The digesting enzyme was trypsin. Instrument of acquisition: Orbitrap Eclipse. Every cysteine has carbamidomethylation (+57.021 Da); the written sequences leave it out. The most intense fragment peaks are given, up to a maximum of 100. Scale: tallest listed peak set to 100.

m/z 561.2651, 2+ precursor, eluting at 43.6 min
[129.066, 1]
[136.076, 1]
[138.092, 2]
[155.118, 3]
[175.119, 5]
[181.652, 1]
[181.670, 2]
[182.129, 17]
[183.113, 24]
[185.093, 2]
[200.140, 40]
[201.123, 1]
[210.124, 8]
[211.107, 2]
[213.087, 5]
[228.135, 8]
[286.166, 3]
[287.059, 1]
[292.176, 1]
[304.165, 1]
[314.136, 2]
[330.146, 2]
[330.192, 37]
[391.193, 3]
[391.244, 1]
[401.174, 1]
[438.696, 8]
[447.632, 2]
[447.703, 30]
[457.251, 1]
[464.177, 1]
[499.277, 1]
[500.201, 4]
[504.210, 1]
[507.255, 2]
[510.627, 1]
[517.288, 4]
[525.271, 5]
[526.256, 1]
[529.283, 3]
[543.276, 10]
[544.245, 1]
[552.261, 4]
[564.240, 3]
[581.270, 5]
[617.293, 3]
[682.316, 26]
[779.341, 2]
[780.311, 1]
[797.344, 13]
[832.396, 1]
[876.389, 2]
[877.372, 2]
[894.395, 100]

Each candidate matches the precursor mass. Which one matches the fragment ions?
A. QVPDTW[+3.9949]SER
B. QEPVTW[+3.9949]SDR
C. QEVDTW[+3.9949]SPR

Candidate A.

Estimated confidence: 0.90
Assigned peaks: [(175.119, "y1"), (185.093, "internal PD-CO"), (200.140, "a2"), (210.124, "b2-H2O"), (211.107, "b2-NH3"), (213.087, "internal PD"), (228.135, "b2"), (304.165, "y2"), (314.136, "internal PDT"), (391.193, "y3"), (438.696, "y7-H2O++"), (447.703, "y7++"), (504.210, "internal PDTW[+3.9949]"), (552.261, "p-H2O++"), (564.240, "y4-NH3"), (581.270, "y4"), (682.316, "y5"), (780.311, "y6-NH3"), (797.344, "y6"), (876.389, "y7-H2O"), (877.372, "y7-NH3"), (894.395, "y7")]